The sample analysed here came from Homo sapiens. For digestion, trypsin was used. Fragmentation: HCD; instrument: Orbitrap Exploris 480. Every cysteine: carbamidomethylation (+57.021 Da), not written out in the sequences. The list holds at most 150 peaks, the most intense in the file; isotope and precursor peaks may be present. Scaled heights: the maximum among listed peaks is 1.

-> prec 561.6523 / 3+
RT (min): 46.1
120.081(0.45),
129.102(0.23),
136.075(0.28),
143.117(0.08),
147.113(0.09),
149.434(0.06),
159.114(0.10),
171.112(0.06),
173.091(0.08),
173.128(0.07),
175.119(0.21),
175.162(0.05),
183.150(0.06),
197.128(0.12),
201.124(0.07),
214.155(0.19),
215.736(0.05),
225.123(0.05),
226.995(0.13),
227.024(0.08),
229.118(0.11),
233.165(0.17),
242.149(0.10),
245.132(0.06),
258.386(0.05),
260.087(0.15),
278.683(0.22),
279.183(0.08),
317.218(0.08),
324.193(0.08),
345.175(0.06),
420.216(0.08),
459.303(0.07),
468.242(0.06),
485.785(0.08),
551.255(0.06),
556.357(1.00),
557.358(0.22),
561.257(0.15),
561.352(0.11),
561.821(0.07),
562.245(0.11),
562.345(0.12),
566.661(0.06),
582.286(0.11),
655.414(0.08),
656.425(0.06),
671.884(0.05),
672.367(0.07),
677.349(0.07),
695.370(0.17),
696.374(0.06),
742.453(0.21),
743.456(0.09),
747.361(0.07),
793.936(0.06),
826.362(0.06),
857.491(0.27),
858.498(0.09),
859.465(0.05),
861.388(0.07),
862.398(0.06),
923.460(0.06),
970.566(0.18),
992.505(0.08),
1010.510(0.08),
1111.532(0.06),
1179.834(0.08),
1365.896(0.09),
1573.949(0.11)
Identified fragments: 175.12 y1+ +R, 459.30 y4+ +GVK, 556.36 y5+ +P, 278.68 y5++, 655.41 y6+ +V, 742.45 y7+ +S, 857.49 y8+ +D, 970.57 y9+ +L, 485.79 y9++, 242.15 b2+ +QL, 225.12 b2-NH3+, 324.19 b3-NH3+, 582.29 b6-H2O+, 695.37 b7-H2O+, 1010.51 b10-H2O+, 214.16 a2+, 143.12 internal-GL-CO, 171.11 internal-GL, 197.13 internal-VP, 201.12 internal-LD-CO, 229.12 internal-LD, 260.09 internal-SDG, 279.18 y5++ isotope, 557.36 y5+ isotope, 696.37 b7-H2O+ isotope, 743.46 y7+ isotope, 858.50 y8+ isotope
Candidates, best first:
- QLVSDGLLDSVPGVKR - 99%
Molecular formula: C73H127N21O24; Monoisotopic mass: 1681.9363 Da; Matched intensity: 51%; Cleavages seen: 8 of 15; Observed mass: 1681.935 Da; Order not shown by the fragments: Q1-L2, V3-L7, G13-K15